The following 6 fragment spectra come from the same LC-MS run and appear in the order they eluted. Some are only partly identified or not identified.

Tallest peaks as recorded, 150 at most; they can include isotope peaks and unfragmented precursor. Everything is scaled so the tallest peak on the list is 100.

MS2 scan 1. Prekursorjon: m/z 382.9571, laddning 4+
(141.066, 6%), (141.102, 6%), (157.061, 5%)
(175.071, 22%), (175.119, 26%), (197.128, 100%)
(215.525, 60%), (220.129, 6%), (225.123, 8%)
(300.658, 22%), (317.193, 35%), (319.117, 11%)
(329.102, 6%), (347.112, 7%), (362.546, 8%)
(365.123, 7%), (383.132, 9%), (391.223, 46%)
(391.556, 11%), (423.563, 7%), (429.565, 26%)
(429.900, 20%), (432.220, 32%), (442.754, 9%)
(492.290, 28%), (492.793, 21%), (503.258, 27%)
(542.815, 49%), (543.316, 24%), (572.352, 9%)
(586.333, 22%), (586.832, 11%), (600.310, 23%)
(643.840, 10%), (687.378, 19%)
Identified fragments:
m/z 175.119: y1
m/z 317.193: y3
m/z 432.220: y4
m/z 503.258: y5
m/z 600.310: y6
m/z 300.658: y6 2+
m/z 442.754: y8 2+
m/z 492.290: y9 2+
m/z 542.815: y10 2+
m/z 586.333: y11 2+
m/z 391.223: y11 3+
m/z 643.840: y12 2+
m/z 429.565: y12 3+
m/z 225.123: b2-H2O
m/z 391.556: y11 3+ iso1
m/z 429.900: y12 3+ iso1
m/z 492.793: y9 2+ iso1
m/z 543.316: y10 2+ iso1
m/z 586.832: y11 2+ iso1
Rank 1: ELDSTVRKPADAAR [confident]
Elemental formula: C63H109N21O23 | Monoisotopic mass: 1527.8005 Da

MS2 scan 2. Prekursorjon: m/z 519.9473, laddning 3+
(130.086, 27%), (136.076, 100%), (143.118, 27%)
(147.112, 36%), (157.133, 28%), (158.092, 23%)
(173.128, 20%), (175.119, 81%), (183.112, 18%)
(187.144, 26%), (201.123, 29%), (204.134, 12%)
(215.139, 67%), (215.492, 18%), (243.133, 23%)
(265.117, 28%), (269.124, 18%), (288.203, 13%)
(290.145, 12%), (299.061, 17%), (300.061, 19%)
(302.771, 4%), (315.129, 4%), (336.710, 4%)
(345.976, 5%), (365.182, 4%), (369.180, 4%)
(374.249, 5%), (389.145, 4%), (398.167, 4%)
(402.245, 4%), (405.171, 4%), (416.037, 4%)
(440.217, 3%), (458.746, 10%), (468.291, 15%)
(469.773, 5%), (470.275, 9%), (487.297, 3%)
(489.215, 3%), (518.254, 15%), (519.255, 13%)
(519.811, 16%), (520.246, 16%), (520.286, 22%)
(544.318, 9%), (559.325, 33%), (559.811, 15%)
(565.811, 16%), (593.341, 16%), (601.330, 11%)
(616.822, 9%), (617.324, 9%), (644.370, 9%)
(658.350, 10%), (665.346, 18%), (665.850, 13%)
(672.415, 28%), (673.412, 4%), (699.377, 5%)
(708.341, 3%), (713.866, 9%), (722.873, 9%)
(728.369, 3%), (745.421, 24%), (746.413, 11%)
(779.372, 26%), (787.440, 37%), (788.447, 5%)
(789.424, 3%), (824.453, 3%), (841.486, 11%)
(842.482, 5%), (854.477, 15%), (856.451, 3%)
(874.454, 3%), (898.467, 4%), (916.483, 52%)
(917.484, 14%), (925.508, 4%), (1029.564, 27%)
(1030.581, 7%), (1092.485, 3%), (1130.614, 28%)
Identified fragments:
m/z 147.112: y1
m/z 374.249: y3
m/z 559.325: y5
m/z 672.415: y6
m/z 336.710: y6 2+
m/z 787.440: y7
m/z 916.483: y8
m/z 458.746: y8 2+
m/z 1029.564: y9
m/z 1130.614: y10
m/z 565.811: y10 2+
m/z 601.330: y11 2+
m/z 658.350: y12 2+
m/z 722.873: y13 2+
m/z 243.133: b2
m/z 130.086: y1-NH3
m/z 898.467: y8-H2O
m/z 713.866: y13-H2O 2+
m/z 215.139: a2
m/z 315.129: int. ENA
m/z 673.412: y6 iso1
m/z 788.447: y7 iso1
m/z 917.484: y8 iso1
Rank 1: LENATIEDLGQARK [tentative] or LENATLEDLGQARK [tentative]
The I/L forms fit the peaks equally well.

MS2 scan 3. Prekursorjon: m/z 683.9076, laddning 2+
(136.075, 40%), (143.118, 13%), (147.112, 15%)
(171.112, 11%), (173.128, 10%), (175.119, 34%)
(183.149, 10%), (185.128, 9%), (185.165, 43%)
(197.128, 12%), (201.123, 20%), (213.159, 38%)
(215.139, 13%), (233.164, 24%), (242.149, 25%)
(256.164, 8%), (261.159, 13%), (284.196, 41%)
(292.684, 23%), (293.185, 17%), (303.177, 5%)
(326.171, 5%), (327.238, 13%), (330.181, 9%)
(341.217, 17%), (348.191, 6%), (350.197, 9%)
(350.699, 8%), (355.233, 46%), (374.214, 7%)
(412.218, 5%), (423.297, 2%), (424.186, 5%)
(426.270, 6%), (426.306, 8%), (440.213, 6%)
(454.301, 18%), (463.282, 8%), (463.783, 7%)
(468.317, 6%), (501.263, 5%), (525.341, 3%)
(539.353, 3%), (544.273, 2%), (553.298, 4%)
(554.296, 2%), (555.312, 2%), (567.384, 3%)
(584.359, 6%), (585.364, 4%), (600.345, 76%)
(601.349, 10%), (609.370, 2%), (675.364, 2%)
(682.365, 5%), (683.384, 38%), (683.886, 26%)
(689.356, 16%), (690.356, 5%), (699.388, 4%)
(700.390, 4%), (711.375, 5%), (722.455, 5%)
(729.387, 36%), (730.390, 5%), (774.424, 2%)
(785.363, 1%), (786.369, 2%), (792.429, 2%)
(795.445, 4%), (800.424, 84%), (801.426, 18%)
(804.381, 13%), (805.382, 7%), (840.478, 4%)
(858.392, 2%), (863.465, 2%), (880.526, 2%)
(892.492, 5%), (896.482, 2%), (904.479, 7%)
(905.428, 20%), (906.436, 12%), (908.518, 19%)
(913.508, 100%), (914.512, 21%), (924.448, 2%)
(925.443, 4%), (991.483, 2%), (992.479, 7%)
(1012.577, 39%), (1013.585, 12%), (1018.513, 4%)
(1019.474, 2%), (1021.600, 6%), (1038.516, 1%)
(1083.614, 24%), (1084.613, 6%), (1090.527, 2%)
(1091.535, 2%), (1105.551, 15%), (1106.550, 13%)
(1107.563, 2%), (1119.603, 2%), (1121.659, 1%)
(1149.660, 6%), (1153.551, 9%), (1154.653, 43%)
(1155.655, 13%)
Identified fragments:
m/z 175.119: y1
m/z 600.345: y6
m/z 729.387: y7
m/z 800.424: y8
m/z 913.508: y9
m/z 1012.577: y10
m/z 1083.614: y11
m/z 1154.653: y12
m/z 213.159: b2
m/z 284.196: b3
m/z 355.233: b4
m/z 454.301: b5
m/z 567.384: b6
m/z 711.375: y7-H2O
m/z 896.482: y9-NH3
m/z 185.165: a2
m/z 327.238: a4
m/z 426.306: a5
m/z 143.118: int. AV-CO
m/z 171.112: int. AV
m/z 173.128: int. SI-CO
m/z 185.128: int. IA
m/z 201.123: int. SI
m/z 242.149: int. AAV
m/z 256.164: int. IAA
m/z 601.349: y6 iso1
m/z 730.390: y7 iso1
m/z 801.426: y8 iso1
m/z 914.512: y9 iso1
m/z 1013.585: y10 iso1
m/z 1084.613: y11 iso1
m/z 1155.655: y12 iso1
Rank 1: VIAAVLAEPASIGR [confident]
Elemental formula: C61H107N17O18 | Monoisotopic mass: 1365.7980 Da

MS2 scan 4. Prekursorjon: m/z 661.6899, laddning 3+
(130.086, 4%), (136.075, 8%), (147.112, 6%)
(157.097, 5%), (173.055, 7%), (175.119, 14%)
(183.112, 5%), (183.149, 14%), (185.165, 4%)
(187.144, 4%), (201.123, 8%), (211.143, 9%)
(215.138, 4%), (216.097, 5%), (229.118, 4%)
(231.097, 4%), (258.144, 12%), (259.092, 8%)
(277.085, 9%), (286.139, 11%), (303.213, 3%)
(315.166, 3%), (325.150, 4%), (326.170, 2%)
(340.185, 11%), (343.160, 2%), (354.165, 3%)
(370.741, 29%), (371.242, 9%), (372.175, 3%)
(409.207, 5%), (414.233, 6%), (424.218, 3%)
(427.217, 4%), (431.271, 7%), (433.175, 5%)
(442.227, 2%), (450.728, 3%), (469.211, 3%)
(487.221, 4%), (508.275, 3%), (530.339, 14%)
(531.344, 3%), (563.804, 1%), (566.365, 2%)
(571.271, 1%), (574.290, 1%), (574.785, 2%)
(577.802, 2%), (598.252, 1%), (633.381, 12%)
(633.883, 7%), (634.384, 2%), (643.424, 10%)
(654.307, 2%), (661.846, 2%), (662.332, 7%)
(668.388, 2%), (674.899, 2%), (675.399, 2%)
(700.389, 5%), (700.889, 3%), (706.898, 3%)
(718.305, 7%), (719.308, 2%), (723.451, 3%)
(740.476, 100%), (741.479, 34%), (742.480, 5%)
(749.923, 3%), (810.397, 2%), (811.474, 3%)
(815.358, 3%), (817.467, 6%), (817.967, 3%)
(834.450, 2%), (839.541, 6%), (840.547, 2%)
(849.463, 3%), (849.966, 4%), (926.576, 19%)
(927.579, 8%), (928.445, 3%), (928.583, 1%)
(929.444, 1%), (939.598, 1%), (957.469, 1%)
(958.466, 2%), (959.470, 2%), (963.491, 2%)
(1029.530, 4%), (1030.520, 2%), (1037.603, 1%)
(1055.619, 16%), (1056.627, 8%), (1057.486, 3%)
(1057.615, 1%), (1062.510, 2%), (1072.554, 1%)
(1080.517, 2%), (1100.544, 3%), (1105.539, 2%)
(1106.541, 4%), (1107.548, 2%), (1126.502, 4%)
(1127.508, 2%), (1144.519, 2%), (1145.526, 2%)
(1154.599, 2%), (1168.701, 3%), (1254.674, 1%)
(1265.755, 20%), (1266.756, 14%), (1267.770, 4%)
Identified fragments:
m/z 175.119: y1
m/z 303.213: y2
m/z 431.271: y3
m/z 530.339: y4
m/z 643.424: y5
m/z 740.476: y6
m/z 370.741: y6 2+
m/z 839.541: y7
m/z 926.576: y8
m/z 1055.619: y9
m/z 1168.701: y10
m/z 1265.755: y11
m/z 633.381: y11 2+
m/z 706.898: y12 2+
m/z 849.463: y15 2+
m/z 173.055: b2
m/z 286.139: b3
m/z 343.160: b4
m/z 442.227: b5
m/z 571.271: b6
m/z 718.305: b7
m/z 815.358: b8
m/z 928.445: b9
m/z 1057.486: b10
m/z 1144.519: b11
m/z 723.451: y6-NH3
m/z 1037.603: y9-H2O
m/z 674.899: y12-CH4SO 2+
m/z 817.467: y15-CH4SO 2+
m/z 325.150: b4-H2O
m/z 424.218: b5-H2O
m/z 654.307: b7-CH4SO
m/z 1080.517: b11-CH4SO
m/z 1126.502: b11-H2O
m/z 258.144: a3
m/z 315.166: a4
m/z 414.233: a5
m/z 157.097: int. GV
m/z 183.149: int. PL-CO
m/z 201.123: int. DL-CO
m/z 211.143: int. PL
m/z 229.118: int. DL
m/z 277.085: int. EM[+15.9949]
m/z 340.185: int. PLE
m/z 427.217: int. PLES
m/z 433.175: int. GVEM[+15.9949]
m/z 487.221: int. EM[+15.9949]PL
m/z 566.365: int. PLVQK
m/z 371.242: y6 2+ iso1
m/z 531.344: y4 iso1
m/z 633.883: y11 2+ iso1
m/z 634.384: y11 2+ iso2
m/z 675.399: y12-CH4SO 2+ iso1
m/z 719.308: b7 iso1
m/z 741.479: y6 iso1
m/z 742.480: y6 iso2
m/z 817.967: y15-CH4SO 2+ iso1
m/z 840.547: y7 iso1
m/z 849.966: y15 2+ iso1
m/z 927.579: y8 iso1
m/z 928.583: y8 iso2
m/z 929.444: b9 iso1
m/z 1056.627: y9 iso1
m/z 1127.508: b11-H2O iso1
m/z 1145.526: b11 iso1
m/z 1266.756: y11 iso1
m/z 1267.770: y11 iso2
Rank 1: GDLGVEM[+15.9949]PLESVPLVQKR [confident]
Elemental formula: C86H147N23O28S | Monoisotopic mass: 1982.0507 Da

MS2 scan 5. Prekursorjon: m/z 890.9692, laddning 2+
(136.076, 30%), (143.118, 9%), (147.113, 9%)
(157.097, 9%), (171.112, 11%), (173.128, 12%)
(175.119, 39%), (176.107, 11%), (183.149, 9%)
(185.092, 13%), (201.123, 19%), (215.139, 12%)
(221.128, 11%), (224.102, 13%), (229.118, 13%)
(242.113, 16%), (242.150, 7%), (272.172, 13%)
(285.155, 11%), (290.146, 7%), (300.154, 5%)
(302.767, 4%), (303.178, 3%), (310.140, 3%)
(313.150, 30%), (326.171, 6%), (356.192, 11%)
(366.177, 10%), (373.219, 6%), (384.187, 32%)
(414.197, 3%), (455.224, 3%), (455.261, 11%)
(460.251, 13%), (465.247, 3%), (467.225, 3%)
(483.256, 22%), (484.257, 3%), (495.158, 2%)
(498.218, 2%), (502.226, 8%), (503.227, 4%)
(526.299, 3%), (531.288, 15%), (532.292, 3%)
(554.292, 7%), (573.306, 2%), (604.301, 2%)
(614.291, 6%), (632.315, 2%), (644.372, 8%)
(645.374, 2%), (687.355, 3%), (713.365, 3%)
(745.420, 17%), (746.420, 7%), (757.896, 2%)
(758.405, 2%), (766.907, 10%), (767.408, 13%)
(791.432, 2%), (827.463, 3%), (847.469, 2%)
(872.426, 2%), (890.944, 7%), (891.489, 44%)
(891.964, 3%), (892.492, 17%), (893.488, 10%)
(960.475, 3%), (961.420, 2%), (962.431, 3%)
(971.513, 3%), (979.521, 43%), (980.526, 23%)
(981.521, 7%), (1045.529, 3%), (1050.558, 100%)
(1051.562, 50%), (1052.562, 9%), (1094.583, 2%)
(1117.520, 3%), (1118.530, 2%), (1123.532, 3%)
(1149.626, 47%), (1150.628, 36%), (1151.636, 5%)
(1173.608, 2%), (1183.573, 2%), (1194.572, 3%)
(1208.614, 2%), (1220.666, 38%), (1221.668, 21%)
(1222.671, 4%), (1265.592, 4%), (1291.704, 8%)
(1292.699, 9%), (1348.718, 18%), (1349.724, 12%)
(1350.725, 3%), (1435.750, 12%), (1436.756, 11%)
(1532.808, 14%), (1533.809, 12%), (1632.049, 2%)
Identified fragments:
m/z 175.119: y1
m/z 272.172: y2
m/z 373.219: y3
m/z 460.251: y4
m/z 531.288: y5
m/z 644.372: y6
m/z 745.420: y7
m/z 979.521: y9
m/z 1050.558: y10
m/z 1149.626: y11
m/z 1220.666: y12
m/z 1291.704: y13
m/z 1348.718: y14
m/z 1435.750: y15
m/z 1532.808: y16
m/z 766.907: y16 2+
m/z 356.192: y3-NH3
m/z 757.896: y16-H2O 2+
m/z 614.291: b7-H2O
m/z 713.365: b8-H2O
m/z 221.128: a2
m/z 143.118: int. AV-CO
m/z 157.097: int. PS-CO
m/z 171.112: int. AV
m/z 185.092: int. PS
m/z 215.139: int. TI
m/z 224.102: int. PSG-H2O
m/z 242.113: int. PSG
m/z 242.150: int. AAV
m/z 313.150: int. PSGA
m/z 384.187: int. PSGAA
m/z 483.256: int. PSGAAV
m/z 484.257: int. PSGAAV iso1
m/z 532.292: y5 iso1
m/z 645.374: y6 iso1
m/z 746.420: y7 iso1
m/z 758.405: y16-H2O 2+ iso1
m/z 767.408: y16 2+ iso1
m/z 980.526: y9 iso1
m/z 981.521: y9 iso2
m/z 1051.562: y10 iso1
m/z 1052.562: y10 iso2
m/z 1150.628: y11 iso1
m/z 1151.636: y11 iso2
m/z 1221.668: y12 iso1
m/z 1222.671: y12 iso2
m/z 1292.699: y13 iso1
m/z 1349.724: y14 iso1
m/z 1350.725: y14 iso2
m/z 1436.756: y15 iso1
m/z 1533.809: y16 iso1
Rank 1: FTPSGAAVASFTIASTPR [confident]
Elemental formula: C80H125N21O25 | Monoisotopic mass: 1779.9155 Da

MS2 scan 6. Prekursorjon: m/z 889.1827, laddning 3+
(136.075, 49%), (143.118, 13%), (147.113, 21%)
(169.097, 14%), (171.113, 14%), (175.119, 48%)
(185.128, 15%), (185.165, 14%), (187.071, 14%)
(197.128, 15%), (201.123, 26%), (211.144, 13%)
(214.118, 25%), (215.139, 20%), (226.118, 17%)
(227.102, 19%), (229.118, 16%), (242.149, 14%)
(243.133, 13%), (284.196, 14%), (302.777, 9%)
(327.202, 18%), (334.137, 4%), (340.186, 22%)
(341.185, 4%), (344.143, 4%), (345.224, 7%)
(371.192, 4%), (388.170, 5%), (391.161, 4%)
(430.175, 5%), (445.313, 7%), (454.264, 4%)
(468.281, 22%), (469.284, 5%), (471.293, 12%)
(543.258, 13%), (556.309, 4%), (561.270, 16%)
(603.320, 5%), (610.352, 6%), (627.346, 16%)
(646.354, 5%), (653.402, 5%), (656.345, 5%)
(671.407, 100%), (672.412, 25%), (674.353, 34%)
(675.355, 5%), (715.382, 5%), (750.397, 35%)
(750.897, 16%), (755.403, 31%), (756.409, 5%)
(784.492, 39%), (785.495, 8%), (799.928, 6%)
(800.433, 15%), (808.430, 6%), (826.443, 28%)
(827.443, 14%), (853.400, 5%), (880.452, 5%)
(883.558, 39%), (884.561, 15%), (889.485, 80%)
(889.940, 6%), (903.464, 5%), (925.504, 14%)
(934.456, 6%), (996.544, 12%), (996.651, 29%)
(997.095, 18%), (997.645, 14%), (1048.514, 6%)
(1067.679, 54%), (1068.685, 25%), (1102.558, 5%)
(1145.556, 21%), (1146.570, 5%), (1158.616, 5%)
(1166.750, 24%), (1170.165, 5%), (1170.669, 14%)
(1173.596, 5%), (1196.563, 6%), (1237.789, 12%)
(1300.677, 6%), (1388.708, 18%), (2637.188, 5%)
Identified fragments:
m/z 147.113: y1
m/z 445.313: y4
m/z 671.407: y6
m/z 784.492: y7
m/z 883.558: y8
m/z 996.651: y9
m/z 1067.679: y10
m/z 1166.750: y11
m/z 1237.789: y12
m/z 1170.165: y23 2+
m/z 214.118: b3
m/z 327.202: b4
m/z 561.270: b6
m/z 674.353: b7
m/z 1158.616: b12
m/z 750.397: b16 2+
m/z 799.928: b17 2+
m/z 653.402: y6-H2O
m/z 543.258: b6-H2O
m/z 610.352: b7-CH4SO
m/z 656.345: b7-H2O
m/z 826.443: b18-H2O 2+
m/z 646.354: a7
m/z 143.118: int. AV-CO
m/z 171.113: int. AV
m/z 185.128: int. AL
m/z 201.123: int. LS
m/z 211.144: int. IP
m/z 215.139: int. EL-CO
m/z 227.102: int. PE
m/z 242.149: int. AVA
m/z 243.133: int. EL
m/z 284.196: int. VAL
m/z 340.186: int. IPE
m/z 468.281: int. PELK
m/z 556.309: int. PTKTGA
m/z 469.284: int. PELK iso1
m/z 672.412: y6 iso1
m/z 675.355: b7 iso1
m/z 750.897: b16 2+ iso1
m/z 785.495: y7 iso1
m/z 884.561: y8 iso1
m/z 997.645: y9 iso1
m/z 1068.685: y10 iso1
m/z 1170.669: y23 2+ iso1
Rank 1: AAALSM[+15.9949]IPTKTGAAQAVALVIPELKGK [confident]
Elemental formula: C119H209N31O35S | Monoisotopic mass: 2664.5248 Da

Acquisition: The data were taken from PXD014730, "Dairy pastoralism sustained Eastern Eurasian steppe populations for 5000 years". Sample details: organism: Homo sapiens (ancient); material: dental calculus; extract: demineralized, SP3 protein extraction. Cleavage enzyme: trypsin. Instrument of acquisition: Q Exactive.